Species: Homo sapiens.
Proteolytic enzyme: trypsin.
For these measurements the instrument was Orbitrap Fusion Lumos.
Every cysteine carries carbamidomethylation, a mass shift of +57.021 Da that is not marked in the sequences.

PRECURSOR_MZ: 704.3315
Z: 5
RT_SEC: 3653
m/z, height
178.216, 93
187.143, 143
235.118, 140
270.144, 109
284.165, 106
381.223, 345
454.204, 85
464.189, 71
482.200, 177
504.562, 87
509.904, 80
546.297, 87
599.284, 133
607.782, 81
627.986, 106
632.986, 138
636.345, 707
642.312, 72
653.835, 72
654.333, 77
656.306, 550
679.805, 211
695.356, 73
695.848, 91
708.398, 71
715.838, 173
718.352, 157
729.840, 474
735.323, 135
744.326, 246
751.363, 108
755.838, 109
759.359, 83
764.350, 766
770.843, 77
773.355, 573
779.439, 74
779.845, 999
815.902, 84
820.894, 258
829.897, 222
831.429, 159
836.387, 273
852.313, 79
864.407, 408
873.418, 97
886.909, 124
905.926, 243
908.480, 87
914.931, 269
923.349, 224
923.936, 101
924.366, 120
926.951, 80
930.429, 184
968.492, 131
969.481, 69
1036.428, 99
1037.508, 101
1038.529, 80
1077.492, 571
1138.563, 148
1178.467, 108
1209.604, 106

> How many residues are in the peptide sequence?
32 residues in total.

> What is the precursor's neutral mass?
It comes to 3516.621 Da, via (m/z − 1.00728) × 5.

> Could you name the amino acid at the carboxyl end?
K (lysine).

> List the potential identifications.
  FRTPSELHNDNFSLSTIAEGSHPNDDPSAPHK | 99%

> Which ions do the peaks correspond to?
{"381.223": "y3", "636.345": "y6", "1077.492": "y10", "607.782": "y11++", "679.805": "y13++", "744.326": "y14++", "779.845": "y15++", "836.387": "y16++", "886.909": "y17++", "930.429": "y18++", "718.352": "b6", "831.429": "b7", "968.492": "b8", "599.284": "b10++", "656.306": "b11++", "729.840": "b12++", "773.355": "b13++", "829.897": "b14++", "873.418": "b15++", "923.936": "b16++", "735.323": "y14-H2O++", "770.843": "y15-H2O++", "764.350": "b13-H2O++", "820.894": "b14-H2O++", "864.407": "b15-H2O++", "914.931": "b16-H2O++", "235.118": "internal HP", "464.189": "internal HPND"}

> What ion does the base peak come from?
The peak at m/z 779.845 is assigned to y15++, which represents the last 15 residues (AEGSHPNDDPSAPHK), charge 2+.

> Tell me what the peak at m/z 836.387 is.
m/z 836.387: y16++, the last 16 residues (IAEGSHPNDDPSAPHK), charge 2+.

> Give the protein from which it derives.
Isoform 2 of Chondroitin sulfate proteoglycan 5 (CSPG5, O95196-2), residues 463 to 494; it is shared, with other genes numbering 1.

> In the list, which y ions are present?
y3, y6, y10, y11, y13, y14, y15, y16, y17 and y18.